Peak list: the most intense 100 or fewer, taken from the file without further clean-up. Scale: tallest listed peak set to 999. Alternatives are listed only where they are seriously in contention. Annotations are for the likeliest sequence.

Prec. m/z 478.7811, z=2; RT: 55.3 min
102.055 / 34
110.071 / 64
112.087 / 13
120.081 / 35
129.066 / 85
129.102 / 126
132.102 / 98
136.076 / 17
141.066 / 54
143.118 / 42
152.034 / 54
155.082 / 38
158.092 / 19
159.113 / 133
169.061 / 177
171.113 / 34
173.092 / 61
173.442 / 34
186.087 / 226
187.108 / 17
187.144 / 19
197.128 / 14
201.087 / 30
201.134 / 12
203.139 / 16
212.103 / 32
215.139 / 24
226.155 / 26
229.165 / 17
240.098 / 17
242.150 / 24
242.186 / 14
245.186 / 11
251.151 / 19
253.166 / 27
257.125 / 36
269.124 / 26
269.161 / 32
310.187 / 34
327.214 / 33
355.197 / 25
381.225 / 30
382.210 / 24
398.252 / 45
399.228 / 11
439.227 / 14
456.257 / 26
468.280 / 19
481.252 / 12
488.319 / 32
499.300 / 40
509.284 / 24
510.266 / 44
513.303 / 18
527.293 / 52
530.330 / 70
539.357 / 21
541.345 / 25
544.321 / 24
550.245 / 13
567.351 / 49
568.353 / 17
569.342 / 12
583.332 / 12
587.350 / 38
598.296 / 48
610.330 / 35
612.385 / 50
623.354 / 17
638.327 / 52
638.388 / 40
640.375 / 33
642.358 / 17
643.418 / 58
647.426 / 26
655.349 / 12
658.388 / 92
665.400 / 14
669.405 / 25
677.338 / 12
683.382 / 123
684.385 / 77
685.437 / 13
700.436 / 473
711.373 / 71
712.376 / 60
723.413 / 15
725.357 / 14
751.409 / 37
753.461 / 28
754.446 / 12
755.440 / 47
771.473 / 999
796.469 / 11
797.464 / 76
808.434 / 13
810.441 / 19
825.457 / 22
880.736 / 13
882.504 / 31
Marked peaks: 771.473: y7, 700.436: y6, 186.087: b2, 169.061: b2-NH3, 132.102: y1, 129.066: AG internal, 797.464: a8, 530.330: y4, 643.418: y5, 398.252: AGLR internal, 143.118: GL-CO internal, 257.125: b3, 171.113: GL internal, 102.055: imm E, 327.214: GLR internal, 882.504: y8-NH3, 753.461: y7-H2O, 456.257: GLRE internal, 242.150: AGL internal, 825.457: b8, 158.092: a2, 513.303: y4-NH3, 240.098: b3-NH3, 808.434: b8-NH3, 112.087: imm R-NH3, 754.446: y7-NH3, 583.332: b6, 245.186: y2
Rank 1: GQAGLRELL (prob. 99%)
Elemental formula: C41H73N13O13
Intensity explained: 52%
Bonds covered: 7 of 8
Protein match: Phosphatidylinositol N-acetylglucosaminyltransferase subunit Q (PIGQ, Q9BRB3)
Location: 557-565
Stretches of unproven order: G1-Q2

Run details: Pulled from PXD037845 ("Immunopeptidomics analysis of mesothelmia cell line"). Organism(s): Homo sapiens. Peptides analyzed as is, no protease digest. Mass spectrometer used: Orbitrap Fusion.